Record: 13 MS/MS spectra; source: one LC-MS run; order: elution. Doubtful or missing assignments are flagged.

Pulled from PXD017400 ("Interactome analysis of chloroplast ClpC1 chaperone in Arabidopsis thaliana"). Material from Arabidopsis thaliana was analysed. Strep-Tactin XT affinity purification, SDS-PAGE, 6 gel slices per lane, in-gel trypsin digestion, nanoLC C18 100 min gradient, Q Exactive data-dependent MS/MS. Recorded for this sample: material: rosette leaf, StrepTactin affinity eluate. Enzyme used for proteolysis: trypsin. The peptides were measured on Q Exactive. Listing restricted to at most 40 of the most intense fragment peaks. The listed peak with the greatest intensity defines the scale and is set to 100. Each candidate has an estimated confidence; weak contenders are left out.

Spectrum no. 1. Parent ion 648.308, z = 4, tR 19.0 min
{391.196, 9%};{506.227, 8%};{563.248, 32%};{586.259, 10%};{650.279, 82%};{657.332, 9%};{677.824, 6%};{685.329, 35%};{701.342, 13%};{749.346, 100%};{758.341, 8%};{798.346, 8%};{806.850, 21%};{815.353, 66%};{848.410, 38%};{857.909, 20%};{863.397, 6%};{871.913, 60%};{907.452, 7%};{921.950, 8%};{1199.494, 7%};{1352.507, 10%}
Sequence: RGDEQVKEESGANN[Deamidated]GGLVVSGDESR
Confidence: medium
Other possibilities: RGDEQVKEESGAN[Deamidated]NGGLVVSGDESR (very low)
Positional isomers that this scan does not fully resolve.
What each peak is for the leading candidate:
391.196 y3 +ESR
506.227 y4 +D
563.248 y5 +G
650.279 y6 +S
749.346 y7 +V
848.410 y8 +V
586.259 b5
685.329 b6 +V
758.341 b14^2
815.353 b16^2 +GG
871.913 b17^2 +L
806.850 b16-17^2
863.397 b17-17^2
657.332 a6

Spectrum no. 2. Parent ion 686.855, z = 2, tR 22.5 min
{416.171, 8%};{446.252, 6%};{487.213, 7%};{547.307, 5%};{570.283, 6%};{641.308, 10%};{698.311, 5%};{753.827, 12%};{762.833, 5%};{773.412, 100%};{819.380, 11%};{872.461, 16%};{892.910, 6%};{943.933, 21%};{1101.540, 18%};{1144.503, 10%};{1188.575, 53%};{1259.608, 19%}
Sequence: IASGD[Carbamidomethyl]VPETIEGK
Confidence: medium
What each peak is:
547.307 y5
1101.540 y10
1188.575 y11 +S
1259.608 y12 +A

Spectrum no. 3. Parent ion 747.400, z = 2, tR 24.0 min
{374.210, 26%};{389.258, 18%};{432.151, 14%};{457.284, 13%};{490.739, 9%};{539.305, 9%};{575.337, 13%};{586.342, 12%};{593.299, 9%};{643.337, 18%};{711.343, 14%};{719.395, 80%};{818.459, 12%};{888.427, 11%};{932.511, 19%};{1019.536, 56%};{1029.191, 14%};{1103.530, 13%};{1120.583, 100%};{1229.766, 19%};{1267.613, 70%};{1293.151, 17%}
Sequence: LIM[Oxidation]TSNVGSSVIEK
Confidence: high
PTMs: oxidation on M3
What each peak is:
575.337 y5
719.395 y7 +GS
818.459 y8 +V
932.511 y9 +N
1019.536 y10 +S
1120.583 y11 +T
1267.613 y12 +M[Oxidation]
374.210 b3 +LIM[Oxidation]

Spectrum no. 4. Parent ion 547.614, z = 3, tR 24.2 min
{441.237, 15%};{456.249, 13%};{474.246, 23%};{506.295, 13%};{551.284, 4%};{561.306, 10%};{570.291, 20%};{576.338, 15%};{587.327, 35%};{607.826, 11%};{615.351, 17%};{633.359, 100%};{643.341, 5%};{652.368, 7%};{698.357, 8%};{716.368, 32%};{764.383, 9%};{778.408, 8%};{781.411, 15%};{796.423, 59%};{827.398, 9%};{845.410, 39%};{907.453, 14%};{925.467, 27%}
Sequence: KM[Oxidation]PTLEEYGTNLTK
Confidence: fairly high
PTMs: oxidation on M2
What each peak is:
576.338 y5
633.359 y6 +G
796.423 y7 +Y
925.467 y8 +E
587.327 b5
716.368 b6 +E
845.410 b7 +E
615.351 y6-18
778.408 y7-18
907.453 y8-18
652.368 b6-64
698.357 b6-18
781.411 b7-64
827.398 b7-18
441.237 PTLE internal

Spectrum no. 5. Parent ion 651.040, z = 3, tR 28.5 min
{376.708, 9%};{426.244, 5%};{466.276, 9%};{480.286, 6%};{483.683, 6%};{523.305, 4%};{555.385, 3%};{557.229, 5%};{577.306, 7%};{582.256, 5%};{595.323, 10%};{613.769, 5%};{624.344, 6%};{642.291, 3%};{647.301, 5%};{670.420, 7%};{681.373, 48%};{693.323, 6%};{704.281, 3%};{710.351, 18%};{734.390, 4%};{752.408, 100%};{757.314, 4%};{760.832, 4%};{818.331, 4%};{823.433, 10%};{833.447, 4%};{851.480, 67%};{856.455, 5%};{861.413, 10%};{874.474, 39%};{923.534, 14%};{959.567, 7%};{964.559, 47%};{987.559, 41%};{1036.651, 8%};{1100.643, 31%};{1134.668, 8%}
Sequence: KVITLDM[Oxidation]GLLVAGTK[Carbamidomethyl]YR
Confidence: medium
What each peak is:
523.305 y3 +K[Carbamidomethyl]YR
624.344 y4 +T
681.373 y5 +G
752.408 y6 +A
376.708 y6^2
851.480 y7 +V
426.244 y7^2
964.559 y8 +L
1134.668 y10 +GL
555.385 b5
670.420 b6 +D
874.474 b8 +M[Oxidation]G
987.559 b9 +L
1100.643 b10 +L
734.390 y6-18
856.455 b8-18
1036.651 b10-64
959.567 a9

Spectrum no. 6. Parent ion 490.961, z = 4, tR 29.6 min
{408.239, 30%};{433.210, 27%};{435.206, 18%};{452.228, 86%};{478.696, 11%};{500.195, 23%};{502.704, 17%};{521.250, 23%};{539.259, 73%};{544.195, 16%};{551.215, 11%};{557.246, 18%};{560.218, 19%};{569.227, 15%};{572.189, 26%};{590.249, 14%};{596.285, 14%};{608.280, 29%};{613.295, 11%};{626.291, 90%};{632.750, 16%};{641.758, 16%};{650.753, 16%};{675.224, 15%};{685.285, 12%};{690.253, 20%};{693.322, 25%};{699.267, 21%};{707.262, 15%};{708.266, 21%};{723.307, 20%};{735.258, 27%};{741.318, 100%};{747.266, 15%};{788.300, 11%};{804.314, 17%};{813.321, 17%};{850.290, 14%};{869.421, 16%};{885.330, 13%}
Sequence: IGFDLDYDEKDSSYNR + an aluminium ion in place of three protons (+23.958 Da) (site open)
Confidence: fairly high
What each peak is:
452.228 y3 +YNR
539.259 y4 +S
626.291 y5 +S
741.318 y6 +D
869.421 y7 +K
435.206 y7^2
569.227 y9^2 +DE[Cation:Al]
650.753 y10^2 +Y
708.266 y11^2 +D
433.210 b4
521.250 y4-18
608.280 y5-18
723.307 y6-18
502.704 y8-18^2
560.218 y9-18^2
641.758 y10-18^2
699.267 y11-18^2
813.321 y13-18^2
885.330 b15-17^2

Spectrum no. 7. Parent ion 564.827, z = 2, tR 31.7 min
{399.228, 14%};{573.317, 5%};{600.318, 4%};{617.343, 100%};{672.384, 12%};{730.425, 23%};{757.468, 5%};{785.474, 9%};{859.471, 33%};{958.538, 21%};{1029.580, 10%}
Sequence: VAVEIPFTPR
Confidence: high
PTMs: none
What each peak is:
617.343 y5
730.425 y6 +I
859.471 y7 +E
958.538 y8 +V
1029.580 y9 +A
399.228 b4
600.318 y5-17

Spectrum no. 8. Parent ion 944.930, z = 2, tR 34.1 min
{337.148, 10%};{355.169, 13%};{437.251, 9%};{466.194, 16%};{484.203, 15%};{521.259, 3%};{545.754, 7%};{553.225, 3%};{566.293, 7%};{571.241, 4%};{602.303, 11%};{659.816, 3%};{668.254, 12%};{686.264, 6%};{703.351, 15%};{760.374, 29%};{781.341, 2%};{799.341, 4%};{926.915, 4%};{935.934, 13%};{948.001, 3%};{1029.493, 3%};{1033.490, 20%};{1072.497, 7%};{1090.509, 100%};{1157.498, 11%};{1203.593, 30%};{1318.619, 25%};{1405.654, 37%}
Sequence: LN[Ammonia-loss]GSESDIGSWGHEYVR
Confidence: medium
What each peak is:
437.251 y3 +YVR
566.293 y4 +E
703.351 y5 +H
760.374 y6 +G
1033.490 y8 +SW
1090.509 y9 +G
545.754 y9^2
1203.593 y10 +I
602.303 y10^2
1318.619 y11 +D
659.816 y11^2
1405.654 y12 +S
484.203 b5
571.241 b6 +S
686.264 b7 +D
799.341 b8 +I
1072.497 y9-18
337.148 b4-18
466.194 b5-18
553.225 b6-18
668.254 b7-18
781.341 b8-18
935.934 precursor-18^2

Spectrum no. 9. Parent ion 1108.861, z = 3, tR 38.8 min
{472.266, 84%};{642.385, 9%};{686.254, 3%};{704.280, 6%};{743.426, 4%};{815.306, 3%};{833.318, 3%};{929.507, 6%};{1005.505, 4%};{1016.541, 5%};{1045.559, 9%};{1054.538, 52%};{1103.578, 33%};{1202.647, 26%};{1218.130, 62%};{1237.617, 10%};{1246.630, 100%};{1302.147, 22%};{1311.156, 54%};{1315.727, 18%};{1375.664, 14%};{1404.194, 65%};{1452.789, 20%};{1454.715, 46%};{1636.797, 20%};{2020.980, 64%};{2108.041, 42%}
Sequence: AESETGEEGPMVTESD[Dehydrated]IQHIVSSWTGIPVEK
Confidence: low
Other possibilities: AESETGEEGPMVT[Dehydrated]ESDIQHIVSSWTGIPVEK (very low); AESETGEEGPMVTE[Dehydrated]SDIQHIVSSWTGIPVEK (very low); AESETGEEGPMVTES[Dehydrated]DIQHIVSSWTGIPVEK (very low)
Positional isomers that this scan does not fully resolve.
What each peak is for the leading candidate:
642.385 y6
743.426 y7 +T
929.507 y8 +W
1016.541 y9 +S
1103.578 y10 +S
1202.647 y11 +V
1315.727 y12 +I
1452.789 y13 +H
2108.041 y19
1054.538 y19^2
1218.130 y22^2 +PMV
1246.630 y23^2 +G
1311.156 y24^2 +E
1375.664 y25^2 +E
1404.194 y26^2 +G
1454.715 y27^2 +T
704.280 b7
833.318 b8 +E
1237.617 y23-18^2
1302.147 y24-18^2
686.254 b7-18
815.306 b8-18

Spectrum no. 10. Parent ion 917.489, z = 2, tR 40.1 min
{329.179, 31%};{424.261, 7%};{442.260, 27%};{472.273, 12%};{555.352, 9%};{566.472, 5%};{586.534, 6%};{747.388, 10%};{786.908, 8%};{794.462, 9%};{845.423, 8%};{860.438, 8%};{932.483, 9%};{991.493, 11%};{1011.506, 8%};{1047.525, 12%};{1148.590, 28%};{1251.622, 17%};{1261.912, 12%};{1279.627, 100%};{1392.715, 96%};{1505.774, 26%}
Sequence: NTLLIMTSNVGS[Formyl]SVIEK
Confidence: very low
Other possibilities: NTLLIMTSNVGSS[Formyl]VIEK (very low)
Positional isomers that this scan does not fully resolve.
What each peak is for the leading candidate:
747.388 y7
1047.525 y10 +SNV
1148.590 y11 +T
1279.627 y12 +M
1392.715 y13 +I
1505.774 y14 +L
329.179 b3 +NTL
442.260 b4 +L
555.352 b5 +I
424.261 b4-18

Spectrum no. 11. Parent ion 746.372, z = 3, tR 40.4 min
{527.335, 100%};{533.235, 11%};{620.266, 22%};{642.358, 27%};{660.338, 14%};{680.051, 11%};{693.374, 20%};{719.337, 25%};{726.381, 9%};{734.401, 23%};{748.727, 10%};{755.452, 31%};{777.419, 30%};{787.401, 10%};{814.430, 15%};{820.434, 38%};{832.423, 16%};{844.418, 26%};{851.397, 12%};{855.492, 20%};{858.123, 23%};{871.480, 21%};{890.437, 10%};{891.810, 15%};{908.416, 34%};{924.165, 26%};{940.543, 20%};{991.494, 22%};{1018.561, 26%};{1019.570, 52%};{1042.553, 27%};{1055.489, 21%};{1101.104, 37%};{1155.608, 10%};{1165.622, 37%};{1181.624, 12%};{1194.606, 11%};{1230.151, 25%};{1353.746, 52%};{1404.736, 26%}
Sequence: SELAKALAAYYFGSEEAM[Oxidation]IR picked at isotope +1
Confidence: fairly high
PTMs: oxidation on M18
What each peak is:
851.397 y7
908.416 y8 +G
1055.489 y9 +F
855.492 b9
1018.561 b10 +Y
1181.624 b11 +Y
787.401 y7-64
844.418 y8-64
991.494 y9-64
1019.570 b10 isotope

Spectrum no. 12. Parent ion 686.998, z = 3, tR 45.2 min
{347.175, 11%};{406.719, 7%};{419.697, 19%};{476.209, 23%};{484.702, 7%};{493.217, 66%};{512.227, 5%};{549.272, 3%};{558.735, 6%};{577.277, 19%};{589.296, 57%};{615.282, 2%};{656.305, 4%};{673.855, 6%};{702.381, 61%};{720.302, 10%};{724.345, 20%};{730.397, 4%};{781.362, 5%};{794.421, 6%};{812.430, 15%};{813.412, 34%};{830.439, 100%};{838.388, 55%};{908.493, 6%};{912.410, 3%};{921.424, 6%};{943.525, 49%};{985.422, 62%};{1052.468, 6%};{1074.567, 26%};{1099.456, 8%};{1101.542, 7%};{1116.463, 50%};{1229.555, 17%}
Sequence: AH[Carbamidomethyl]PDVFNM[Oxidation]MLQILEDGR
Confidence: low
Other possibilities: AHPD[Carbamidomethyl]VFNM[Oxidation]MLQILEDGR (very low); [Carbamidomethyl]-AHPDVFNM[Oxidation]MLQILEDGR (very low)
Positional isomers that this scan does not fully resolve.
What each peak is for the leading candidate:
476.209 y4
589.296 y5 +L
702.381 y6 +I
830.439 y7 +Q
943.525 y8 +L
1074.567 y9 +M
577.277 b5
724.345 b6 +F
838.388 b7 +N
419.697 b7^2
985.422 b8 +M[Oxidation]
493.217 b8^2
1116.463 b9 +M
558.735 b9^2
1229.555 b10 +L
615.282 b10^2
812.430 y7-18
813.412 y7-17
406.719 y7-18^2
921.424 b8-64
484.702 b8-17^2
1052.468 b9-64
720.302 PDVFNM[Oxidation] internal

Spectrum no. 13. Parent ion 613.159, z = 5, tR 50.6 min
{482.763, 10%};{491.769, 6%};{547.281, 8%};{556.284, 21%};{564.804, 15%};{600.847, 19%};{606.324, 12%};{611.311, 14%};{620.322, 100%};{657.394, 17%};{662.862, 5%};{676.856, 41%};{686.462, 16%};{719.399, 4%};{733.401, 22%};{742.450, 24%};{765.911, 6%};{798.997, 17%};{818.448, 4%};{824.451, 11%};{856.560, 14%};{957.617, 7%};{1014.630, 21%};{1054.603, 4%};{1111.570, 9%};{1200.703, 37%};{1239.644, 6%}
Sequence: RLGHNFVGTEQILLGLIGEGTGIAAK[Carbamidomethyl]VLK
Confidence: medium
Other possibilities: RLGHNFVGTEQILLGLIGEGTGIAAKVLK[Carbamidomethyl] (very low)
Positional isomers that this scan does not fully resolve.
What each peak is for the leading candidate:
686.462 y6
856.560 y8 +GI
957.617 y9 +T
1014.630 y10 +G
1200.703 y12 +GE
600.847 y12^2
657.394 y13^2 +I
742.450 y15^2 +GL
798.997 y16^2 +L
824.451 b7
491.769 b9^2 +GT
1111.570 b10 +E
556.284 b10^2
1239.644 b11 +Q
620.322 b11^2
676.856 b12^2 +I
733.401 b13^2 +L
818.448 b15^2 +LG
482.763 b9-18^2
547.281 b10-18^2
611.311 b11-18^2